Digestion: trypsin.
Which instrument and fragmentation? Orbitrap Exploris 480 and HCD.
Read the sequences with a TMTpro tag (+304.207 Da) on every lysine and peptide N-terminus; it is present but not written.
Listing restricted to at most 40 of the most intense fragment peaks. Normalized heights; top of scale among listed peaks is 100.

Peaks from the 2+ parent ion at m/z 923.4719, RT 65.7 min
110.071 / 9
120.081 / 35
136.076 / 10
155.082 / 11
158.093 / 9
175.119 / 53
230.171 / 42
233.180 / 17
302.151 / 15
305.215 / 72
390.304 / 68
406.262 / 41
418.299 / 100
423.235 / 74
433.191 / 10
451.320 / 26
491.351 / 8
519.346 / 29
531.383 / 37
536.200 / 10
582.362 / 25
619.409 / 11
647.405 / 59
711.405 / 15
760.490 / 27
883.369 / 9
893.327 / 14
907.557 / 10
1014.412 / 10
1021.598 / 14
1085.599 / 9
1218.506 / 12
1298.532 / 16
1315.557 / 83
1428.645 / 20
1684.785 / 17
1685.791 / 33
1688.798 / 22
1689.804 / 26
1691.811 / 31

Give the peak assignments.
175.12 is y1 | 423.24 is y3 | 883.37 is y8 | 1014.41 is y9 | 1218.51 is y11 | 1315.56 is y12 | 1428.65 is y13 | 418.30 is b1 | 531.38 is b2 | 158.09 is y1-NH3 | 1298.53 is y12-NH3 | 390.30 is a1 | 155.08 is int(PG) | 302.15 is int(PGF) | 433.19 is int(PGFM) | 536.20 is int(PGFMC) | 120.08 is immonium F | 305.22 is intact tag

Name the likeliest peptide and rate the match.
IIPGFMCQGGDFTR (confidence 0.99)

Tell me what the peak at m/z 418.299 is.
The peak at m/z 418.299 belongs to b1, i.e. the first residue (I), charge 1+.